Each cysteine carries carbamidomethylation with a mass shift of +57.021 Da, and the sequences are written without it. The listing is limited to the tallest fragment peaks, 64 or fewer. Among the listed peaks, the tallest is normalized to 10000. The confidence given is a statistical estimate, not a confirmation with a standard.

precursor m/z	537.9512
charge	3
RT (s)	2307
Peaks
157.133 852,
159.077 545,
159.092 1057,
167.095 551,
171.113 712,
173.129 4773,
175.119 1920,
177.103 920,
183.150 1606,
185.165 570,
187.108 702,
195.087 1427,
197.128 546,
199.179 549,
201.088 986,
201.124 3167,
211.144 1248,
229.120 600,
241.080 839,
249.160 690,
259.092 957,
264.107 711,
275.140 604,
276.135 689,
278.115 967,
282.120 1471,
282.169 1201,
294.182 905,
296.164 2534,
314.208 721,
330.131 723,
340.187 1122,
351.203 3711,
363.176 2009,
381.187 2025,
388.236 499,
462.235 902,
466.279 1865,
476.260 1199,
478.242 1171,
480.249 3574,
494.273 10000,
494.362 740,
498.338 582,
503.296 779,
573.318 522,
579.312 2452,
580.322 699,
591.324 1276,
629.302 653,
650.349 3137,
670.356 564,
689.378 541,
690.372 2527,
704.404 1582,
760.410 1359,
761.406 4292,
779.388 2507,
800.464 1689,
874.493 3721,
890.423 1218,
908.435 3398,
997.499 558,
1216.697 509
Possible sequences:
  GHSVLPLEEAVEGFK, probability 0.99
Chemical formula: C73H114N18O23; Calculated monoisotopic mass: 1610.8304 Da; Mass error: +0.8 ppm; Intensity explained: 62%; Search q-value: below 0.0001; Organism: Homo sapiens; Residues whose order the peaks leave open: G1-H2, F14-K15
Peak annotations:
294.182 → y2
351.203 → y3
480.249 → y4
579.312 → y5
650.349 → y6
779.388 → y7
908.435 → y8
195.087 → b2
282.120 → b3
381.187 → b4
494.273 → b5
591.324 → b6
296.164 → b6++
704.404 → b7
462.235 → y4-H2O
890.423 → y8-H2O
264.107 → b3-H2O
363.176 → b4-H2O
476.260 → b5-H2O
573.318 → b6-H2O
167.095 → a2
466.279 → a5
171.113 → internal AV
183.150 → internal LP-CO
187.108 → internal SV
201.088 → internal EA
201.124 → internal VE-CO
211.144 → internal LP
229.120 → internal VE
241.080 → internal EE-H2O
259.092 → internal EE
330.131 → internal EEA
340.187 → internal PLE

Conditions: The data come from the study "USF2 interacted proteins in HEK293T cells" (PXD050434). Species of origin: Homo sapiens. The sample: strain: HEK293T; material: cells; genotype: overexpression of GFP-USF2; treatment: GFP-Trap pull-down (bait GFP-USF2); extract: GFP-Trap eluate. The digestion used trypsin. Instrument: Orbitrap Exploris 240, HCD.